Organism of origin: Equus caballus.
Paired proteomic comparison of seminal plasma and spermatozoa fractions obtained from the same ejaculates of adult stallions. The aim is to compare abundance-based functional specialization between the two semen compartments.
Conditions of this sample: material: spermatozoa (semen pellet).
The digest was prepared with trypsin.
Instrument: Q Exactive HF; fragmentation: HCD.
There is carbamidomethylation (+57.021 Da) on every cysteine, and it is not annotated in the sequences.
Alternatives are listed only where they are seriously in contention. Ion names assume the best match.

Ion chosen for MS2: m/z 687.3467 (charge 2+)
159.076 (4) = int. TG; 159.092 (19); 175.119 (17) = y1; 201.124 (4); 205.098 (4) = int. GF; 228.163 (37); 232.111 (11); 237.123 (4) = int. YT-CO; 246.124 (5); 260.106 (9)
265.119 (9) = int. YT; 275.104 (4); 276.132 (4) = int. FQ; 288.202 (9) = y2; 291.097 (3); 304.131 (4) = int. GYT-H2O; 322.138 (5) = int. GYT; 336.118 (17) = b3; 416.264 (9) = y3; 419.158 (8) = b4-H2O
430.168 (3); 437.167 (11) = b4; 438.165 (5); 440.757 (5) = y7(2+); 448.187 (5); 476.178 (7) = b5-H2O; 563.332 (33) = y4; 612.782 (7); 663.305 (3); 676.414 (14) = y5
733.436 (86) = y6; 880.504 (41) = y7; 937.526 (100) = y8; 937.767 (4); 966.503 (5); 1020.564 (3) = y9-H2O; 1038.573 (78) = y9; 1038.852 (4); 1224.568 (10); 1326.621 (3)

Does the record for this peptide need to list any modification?
No, nothing to report.

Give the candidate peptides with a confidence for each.
DGYTGFGLFQIR
Assignment confidence: confident, 99%

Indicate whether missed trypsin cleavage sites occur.
None were missed.